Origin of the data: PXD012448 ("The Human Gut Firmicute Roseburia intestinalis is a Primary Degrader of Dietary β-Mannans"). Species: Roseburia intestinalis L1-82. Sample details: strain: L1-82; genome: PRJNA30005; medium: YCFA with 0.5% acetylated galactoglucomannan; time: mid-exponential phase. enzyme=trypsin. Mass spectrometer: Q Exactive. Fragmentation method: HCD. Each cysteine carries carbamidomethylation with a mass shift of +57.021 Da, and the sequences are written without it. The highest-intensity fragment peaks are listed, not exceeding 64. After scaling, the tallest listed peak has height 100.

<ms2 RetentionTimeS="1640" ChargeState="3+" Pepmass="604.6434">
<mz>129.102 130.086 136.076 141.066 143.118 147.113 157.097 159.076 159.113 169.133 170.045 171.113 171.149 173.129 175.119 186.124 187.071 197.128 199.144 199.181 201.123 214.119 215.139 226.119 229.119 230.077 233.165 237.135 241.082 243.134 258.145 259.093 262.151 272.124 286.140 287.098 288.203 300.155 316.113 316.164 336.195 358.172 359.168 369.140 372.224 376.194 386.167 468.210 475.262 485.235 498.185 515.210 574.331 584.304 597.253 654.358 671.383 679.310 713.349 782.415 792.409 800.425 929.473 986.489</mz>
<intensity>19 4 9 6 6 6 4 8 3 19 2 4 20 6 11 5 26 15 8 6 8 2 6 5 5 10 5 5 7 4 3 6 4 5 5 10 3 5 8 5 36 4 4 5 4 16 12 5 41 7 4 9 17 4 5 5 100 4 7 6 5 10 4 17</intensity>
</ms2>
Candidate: VVNDGVEIGEEPVVNSR 99%
Elemental formula: C76H126N22O29
Error: +1.2 ppm
Species: Roseburia intestinalis
Order taken from the database: N3-G5
Annotated peaks: 129.102 GV-CO internal, 143.118 IG-CO internal, 157.097 GV internal, 159.076 GE-CO internal, 169.133 PV-CO internal, 171.113 IG internal, 171.149 a2, 175.119 y1, 186.124 VN-CO internal, 187.071 GE internal, 197.128 PV internal, 199.144 b2, 201.123 VE-CO internal, 214.119 VN internal, 215.139 EI-CO internal, 229.119 VE internal, 230.077 ND internal, 241.082 EE-H2O internal, 243.134 EI internal, 259.093 EE internal, 262.151 y2, 272.124 DGV internal, 286.140 GVE internal, 287.098 NDG internal, 300.155 EIG internal, 316.113 GEE internal, 336.195 y6(2+), 359.168 y3-NH3, 376.194 y3, 386.167 VNDG internal, 468.210 b5-NH3, 475.262 y4, 485.235 b5, 574.331 y5, 584.304 b6, 654.358 y6-NH3, 671.383 y6, 713.349 b7, 782.415 y7-H2O, 800.425 y7, 929.473 y8, 986.489 y9